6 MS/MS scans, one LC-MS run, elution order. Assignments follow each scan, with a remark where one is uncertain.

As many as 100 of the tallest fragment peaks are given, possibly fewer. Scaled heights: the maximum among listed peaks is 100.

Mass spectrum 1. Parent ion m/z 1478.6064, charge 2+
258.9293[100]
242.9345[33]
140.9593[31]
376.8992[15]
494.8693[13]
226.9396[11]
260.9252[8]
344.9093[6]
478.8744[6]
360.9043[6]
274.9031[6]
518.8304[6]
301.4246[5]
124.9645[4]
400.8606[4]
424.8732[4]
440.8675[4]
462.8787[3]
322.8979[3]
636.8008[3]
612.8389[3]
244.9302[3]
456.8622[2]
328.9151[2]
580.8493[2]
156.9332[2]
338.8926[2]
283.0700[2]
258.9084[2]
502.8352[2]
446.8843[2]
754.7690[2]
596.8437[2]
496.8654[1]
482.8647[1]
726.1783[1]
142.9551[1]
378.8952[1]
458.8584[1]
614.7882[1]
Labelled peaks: none made
Sequence: no peptide assigned

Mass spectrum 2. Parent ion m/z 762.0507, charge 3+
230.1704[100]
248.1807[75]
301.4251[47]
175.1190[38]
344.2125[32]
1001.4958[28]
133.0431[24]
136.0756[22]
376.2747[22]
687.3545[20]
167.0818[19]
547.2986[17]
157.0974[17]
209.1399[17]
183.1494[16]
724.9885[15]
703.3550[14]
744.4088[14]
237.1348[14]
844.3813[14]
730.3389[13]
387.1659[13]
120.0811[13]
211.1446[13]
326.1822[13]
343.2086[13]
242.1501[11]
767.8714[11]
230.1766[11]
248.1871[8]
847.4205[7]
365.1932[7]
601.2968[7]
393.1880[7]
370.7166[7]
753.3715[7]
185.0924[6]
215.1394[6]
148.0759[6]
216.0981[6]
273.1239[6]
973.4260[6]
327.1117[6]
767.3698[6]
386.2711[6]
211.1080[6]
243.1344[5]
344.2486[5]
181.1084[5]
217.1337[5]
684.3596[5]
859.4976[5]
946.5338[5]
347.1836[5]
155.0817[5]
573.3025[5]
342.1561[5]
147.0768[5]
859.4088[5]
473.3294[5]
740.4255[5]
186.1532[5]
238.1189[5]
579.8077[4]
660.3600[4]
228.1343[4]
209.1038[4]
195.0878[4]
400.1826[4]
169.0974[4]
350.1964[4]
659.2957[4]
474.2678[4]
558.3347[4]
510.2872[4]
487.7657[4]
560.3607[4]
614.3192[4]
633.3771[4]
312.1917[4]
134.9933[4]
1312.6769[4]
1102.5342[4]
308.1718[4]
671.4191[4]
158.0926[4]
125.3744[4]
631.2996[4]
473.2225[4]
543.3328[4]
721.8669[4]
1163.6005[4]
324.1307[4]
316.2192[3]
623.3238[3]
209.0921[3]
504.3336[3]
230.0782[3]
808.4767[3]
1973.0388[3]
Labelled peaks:
| m/z | ion |
|---|---|
| 386.2711 | b1 +[+229.1629]-R |
| 740.4255 | b4 +QPE |
| 370.7166 | b4++ |
| 487.7657 | b6++ +FS |
| 579.8077 | b8++ +PS |
| 623.3238 | b9++ +S |
| 687.3545 | b10++ +Q |
| 767.3698 | b11++ +C[+57.0215] |
| 859.4088 | b13++ +PS |
| 242.1501 | y2-H2O |
| 243.1344 | y2-NH3 |
| 614.3192 | b9-H2O++ |
| 120.0811 | F immonium |
| 133.0431 | C(cam) immonium |
| 230.1704 | cleaved tag |
Sequence: [+229.1629]-RQPEFSPSSQC[+57.0215]PSAHVQL
Estimated confidence: 60%
Other possibilities: another sequence or form, probability 40%
Probable co-eluting peptide: [+229.1629]-NPC[+57.0215]ENEPLTPGYHGFPAR/3 at m/z 762.37, with y1 175.1190, y3 343.2086, y5 547.2986, b3 601.2968, y6 684.3596, b4 730.3389, b5 844.3813, y7 847.4205, b6 973.4260, y9 1001.4958, y12 1312.6769

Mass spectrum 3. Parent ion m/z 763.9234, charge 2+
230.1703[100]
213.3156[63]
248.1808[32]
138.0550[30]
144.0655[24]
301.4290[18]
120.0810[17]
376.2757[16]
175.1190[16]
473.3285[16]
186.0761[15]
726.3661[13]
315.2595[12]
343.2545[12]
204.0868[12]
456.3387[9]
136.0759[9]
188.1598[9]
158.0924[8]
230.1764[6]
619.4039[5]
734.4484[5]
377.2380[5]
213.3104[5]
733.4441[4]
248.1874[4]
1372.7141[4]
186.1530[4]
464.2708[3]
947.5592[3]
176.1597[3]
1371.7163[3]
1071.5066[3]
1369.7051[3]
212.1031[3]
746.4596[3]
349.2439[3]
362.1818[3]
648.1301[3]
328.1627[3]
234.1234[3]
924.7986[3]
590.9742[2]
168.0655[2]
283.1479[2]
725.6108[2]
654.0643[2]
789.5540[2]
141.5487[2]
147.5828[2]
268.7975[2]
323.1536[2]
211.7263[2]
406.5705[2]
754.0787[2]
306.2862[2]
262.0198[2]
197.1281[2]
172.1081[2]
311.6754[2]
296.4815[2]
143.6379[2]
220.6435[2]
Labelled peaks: none made
Sequence: not identified

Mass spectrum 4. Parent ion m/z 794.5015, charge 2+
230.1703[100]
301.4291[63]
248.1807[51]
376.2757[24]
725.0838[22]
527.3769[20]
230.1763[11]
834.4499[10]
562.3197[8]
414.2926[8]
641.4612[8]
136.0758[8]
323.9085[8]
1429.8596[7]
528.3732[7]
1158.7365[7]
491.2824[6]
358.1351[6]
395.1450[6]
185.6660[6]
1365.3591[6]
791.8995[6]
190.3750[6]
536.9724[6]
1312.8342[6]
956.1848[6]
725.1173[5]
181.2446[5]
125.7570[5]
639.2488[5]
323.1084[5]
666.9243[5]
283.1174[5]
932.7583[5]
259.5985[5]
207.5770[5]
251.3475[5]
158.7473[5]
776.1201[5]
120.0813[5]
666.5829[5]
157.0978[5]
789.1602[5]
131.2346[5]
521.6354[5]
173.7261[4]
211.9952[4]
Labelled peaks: none made
Sequence: no peptide assigned

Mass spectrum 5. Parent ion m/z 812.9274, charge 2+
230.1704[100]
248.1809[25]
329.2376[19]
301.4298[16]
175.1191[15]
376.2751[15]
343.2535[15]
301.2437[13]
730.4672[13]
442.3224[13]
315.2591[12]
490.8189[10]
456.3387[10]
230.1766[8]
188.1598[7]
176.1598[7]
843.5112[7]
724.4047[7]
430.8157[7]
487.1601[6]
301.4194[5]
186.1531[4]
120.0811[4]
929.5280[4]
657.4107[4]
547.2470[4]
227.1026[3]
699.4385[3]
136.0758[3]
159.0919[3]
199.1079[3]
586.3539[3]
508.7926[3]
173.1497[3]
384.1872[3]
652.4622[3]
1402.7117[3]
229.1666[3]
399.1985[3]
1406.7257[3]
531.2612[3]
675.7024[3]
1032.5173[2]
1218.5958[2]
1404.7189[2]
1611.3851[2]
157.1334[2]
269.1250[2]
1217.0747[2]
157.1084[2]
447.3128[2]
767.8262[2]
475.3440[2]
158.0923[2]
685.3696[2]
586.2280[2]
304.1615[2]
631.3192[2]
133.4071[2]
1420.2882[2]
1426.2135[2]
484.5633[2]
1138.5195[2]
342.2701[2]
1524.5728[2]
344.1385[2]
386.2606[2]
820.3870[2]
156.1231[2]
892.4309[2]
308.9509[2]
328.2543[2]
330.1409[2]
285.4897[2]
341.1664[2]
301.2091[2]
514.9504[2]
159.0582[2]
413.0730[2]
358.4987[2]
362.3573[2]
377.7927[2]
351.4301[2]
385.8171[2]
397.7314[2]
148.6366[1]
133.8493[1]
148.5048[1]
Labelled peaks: none made
Sequence: unknown

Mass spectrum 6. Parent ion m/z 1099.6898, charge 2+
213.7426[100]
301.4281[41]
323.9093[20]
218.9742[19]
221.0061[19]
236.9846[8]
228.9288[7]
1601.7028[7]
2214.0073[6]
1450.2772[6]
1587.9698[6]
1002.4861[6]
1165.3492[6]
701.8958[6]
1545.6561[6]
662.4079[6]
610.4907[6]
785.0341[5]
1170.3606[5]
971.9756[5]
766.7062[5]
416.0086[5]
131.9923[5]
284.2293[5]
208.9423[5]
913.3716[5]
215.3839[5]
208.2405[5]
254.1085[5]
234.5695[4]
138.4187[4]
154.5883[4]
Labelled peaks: none made
Sequence: unknown

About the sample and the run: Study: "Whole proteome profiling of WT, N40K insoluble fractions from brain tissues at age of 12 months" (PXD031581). The sample material stems from Mus musculus. Recorded for this sample: run type: fraction series; material: hippocampus; time: 12 months of age; extract: RIPA-insoluble fraction (8 M urea, 2% SDS); tmt mix: wild type and N40K transgenic; fraction: 33. The peptides come from proteins digested with trypsin. Measured on Q Exactive HF (HCD).